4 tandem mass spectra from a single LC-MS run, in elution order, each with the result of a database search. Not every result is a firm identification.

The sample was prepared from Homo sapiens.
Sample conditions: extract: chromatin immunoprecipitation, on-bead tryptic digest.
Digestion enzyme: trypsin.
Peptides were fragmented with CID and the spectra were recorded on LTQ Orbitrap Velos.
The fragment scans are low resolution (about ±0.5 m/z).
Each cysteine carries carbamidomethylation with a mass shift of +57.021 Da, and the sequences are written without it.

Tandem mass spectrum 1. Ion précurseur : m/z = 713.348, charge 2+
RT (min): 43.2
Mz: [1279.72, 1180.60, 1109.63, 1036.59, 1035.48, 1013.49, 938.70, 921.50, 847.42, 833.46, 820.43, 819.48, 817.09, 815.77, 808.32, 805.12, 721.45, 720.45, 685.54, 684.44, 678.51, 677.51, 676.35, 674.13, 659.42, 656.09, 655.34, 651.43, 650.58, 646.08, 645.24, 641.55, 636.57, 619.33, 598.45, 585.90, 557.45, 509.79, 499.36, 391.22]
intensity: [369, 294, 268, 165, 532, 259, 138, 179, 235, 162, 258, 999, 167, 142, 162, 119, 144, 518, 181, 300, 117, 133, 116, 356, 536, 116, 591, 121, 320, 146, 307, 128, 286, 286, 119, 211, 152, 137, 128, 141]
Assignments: 391.22 [y3], 720.45 [y6], 921.50 [b7], 1035.48 [b8], 1279.72 [b10], 619.33 [b4 or y5], 721.45 [y6 iso1], 1036.59 [b8 iso1]
Match: WREFSTNNPFK
Posterior probability: 0.99
Taxon: Homo sapiens | Precursor neutral mass: 1424.681 Da

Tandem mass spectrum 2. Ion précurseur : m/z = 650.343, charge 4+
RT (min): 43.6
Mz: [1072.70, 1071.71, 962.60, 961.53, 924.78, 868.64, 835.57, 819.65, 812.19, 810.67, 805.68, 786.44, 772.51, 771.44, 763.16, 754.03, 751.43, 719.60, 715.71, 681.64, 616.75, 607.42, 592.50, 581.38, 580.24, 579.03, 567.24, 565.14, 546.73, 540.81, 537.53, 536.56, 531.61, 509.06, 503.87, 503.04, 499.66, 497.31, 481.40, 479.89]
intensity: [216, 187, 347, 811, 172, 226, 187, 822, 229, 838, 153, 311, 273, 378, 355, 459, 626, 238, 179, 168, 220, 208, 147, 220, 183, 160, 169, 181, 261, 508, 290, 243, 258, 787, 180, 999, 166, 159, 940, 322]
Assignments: 565.14 [y5], 751.43 [y7], 961.53 [y9], 481.40 [y9++], 581.38 [y11++], 1072.70 [y20++], 715.71 [y20+++], 786.44 [y22+++], 592.50 [b6], 719.60 [b14++], 763.16 [b15++], 509.06 [b15+++], 819.65 [b16++], 546.73 [b16+++], 924.78 [b18++], 754.03 [b15-H2O++], 962.60 [y9 iso1]
Match: AGLNVHNSHVTGLHSLPIVSMTADK
Posterior probability: 0.90
Taxon: Homo sapiens | Precursor neutral mass: 2597.343 Da

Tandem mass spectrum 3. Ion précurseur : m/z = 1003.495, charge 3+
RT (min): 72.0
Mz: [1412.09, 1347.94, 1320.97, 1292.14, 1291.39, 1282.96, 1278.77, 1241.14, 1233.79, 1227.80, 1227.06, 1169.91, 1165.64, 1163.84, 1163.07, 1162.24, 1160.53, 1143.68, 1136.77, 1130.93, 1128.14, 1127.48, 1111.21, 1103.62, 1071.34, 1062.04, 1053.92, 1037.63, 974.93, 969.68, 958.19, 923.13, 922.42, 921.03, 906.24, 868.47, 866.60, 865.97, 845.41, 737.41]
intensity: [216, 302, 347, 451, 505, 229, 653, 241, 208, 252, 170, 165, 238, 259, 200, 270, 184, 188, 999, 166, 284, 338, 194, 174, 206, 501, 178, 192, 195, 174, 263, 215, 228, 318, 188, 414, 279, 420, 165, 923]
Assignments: 737.41 [y7], 868.47 [y8], 865.97 [y16++], 922.42 [y17++], 1103.62 [y20++], 1241.14 [y22++], 1037.63 [b9], 1165.64 [b10], 1278.77 [b11], 1071.34 [b19++], 1136.77 [b20++], 1320.97 [b24++], 1062.04 [b19-H2O++], 1127.48 [b20-H2O++]
Match: DLLSVFQAYQLPADDYTSLMPVGDPPR
Posterior probability: 0.90
Taxon: Homo sapiens | Precursor neutral mass: 3007.463 Da

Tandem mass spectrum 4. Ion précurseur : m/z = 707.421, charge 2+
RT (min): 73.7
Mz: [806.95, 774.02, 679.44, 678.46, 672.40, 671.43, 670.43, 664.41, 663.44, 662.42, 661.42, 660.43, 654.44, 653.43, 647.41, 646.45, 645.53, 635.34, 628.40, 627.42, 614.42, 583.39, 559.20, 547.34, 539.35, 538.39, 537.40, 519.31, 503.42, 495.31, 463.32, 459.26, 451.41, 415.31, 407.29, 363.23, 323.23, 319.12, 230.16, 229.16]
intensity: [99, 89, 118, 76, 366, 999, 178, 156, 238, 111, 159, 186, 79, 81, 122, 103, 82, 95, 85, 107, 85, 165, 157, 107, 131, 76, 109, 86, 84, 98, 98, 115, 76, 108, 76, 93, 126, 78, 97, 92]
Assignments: no assignments
Match: unidentified
Precursor neutral mass: 1412.827 Da